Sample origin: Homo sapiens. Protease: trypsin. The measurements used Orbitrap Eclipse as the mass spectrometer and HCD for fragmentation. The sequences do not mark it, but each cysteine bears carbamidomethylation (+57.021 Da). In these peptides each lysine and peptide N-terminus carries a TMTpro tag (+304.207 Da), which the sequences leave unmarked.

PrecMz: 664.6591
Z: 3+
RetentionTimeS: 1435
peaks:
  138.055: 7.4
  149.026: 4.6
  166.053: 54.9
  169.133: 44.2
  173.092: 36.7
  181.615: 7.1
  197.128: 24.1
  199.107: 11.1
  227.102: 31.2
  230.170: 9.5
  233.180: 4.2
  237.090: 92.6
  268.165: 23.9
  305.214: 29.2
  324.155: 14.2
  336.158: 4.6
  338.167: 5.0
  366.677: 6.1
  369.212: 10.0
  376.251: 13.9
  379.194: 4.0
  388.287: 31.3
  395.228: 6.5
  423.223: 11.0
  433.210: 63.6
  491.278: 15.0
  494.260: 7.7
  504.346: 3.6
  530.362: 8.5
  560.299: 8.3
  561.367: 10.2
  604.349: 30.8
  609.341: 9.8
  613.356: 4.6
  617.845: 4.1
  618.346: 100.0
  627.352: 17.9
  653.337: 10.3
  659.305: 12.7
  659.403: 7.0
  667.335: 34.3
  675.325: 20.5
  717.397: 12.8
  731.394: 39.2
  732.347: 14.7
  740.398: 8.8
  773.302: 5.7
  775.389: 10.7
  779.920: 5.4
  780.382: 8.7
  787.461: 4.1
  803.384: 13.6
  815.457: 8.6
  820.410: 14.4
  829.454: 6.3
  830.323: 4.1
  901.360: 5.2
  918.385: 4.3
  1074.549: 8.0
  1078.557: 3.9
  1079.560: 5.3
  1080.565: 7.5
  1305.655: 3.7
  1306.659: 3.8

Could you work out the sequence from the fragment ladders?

The precursor ion at m/z 664.6591 carries charge 3+, so its neutral mass is 1990.955 Da.

y ladder as read from the C-terminus, with water plus a proton (19.018) as the base:
y1 166.053: +147.035 = M(+15.99)
y2 237.090: +71.037 = A
y3 336.158: +99.068 = V
y4 433.210: +97.052 = P
y6 659.305: +226.095 = a gap that may be E + P (this step gives no order)
How far from the last y ion to MH+? 1332.66 = unidentified residues

b fragments, read from the N-terminus, starting with one proton (1.007):
b1 376.251: +375.244 = A with the terminal +304.21
b2 491.278: +115.027 = D
b(n) 773.302: +282.024 = unidentified residues
b(n) 830.323: +57.021 = G
b(n) 901.360: +71.037 = A

Between the cleavages of b 901.360 and y 659.305, by the precursor mass: 432.31 = K(+304.21)

That gives AD[gap 282.024]GAK[gap 226.095]PVAM[Oxidation]; these steps do not settle the rest.

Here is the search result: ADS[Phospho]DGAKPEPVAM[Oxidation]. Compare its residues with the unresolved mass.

282.024 Da is S[Phospho]D, whose residues add up to 282.025.
226.095 Da is PE, whose residues add up to 226.095.
Whole peptide: calculated 1990.957 Da, measured 1990.955.

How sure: near certain, 99%
Ion assignments: y1 +M[Oxidation] 166.05, y2 +A 237.09, y3 +V 336.16, y4 +P 433.21, y6 +PE 659.31, b1 +A 376.25, b2 +D 491.28, b4 +S[Phospho]D 773.30, b5 +G 830.32, b6 +A 901.36, b7++ +K 667.34, b9++ +PE 780.38, y2-CH4SO 173.09, y4-CH4SO 369.21, b3-H3PO4 560.30, b4-H3PO4 675.33, b5-H3PO4 732.35, b6-H3PO4 803.38, b7-H3PO4++ 618.35, b9-H3PO4++ 731.39, b10-H3PO4++ 779.92, b11-H3PO4++ 829.45, internal PV-CO 169.13, internal PV 197.13, internal PE-CO 199.11, internal PE 227.10, internal PVA 268.17, internal PEP 324.16, internal PEPV 423.22, internal PEPVA 494.26, internal AK 504.35, internal KP 530.36, internal GAK 561.37, internal KPE 659.40, cleaved tag 305.21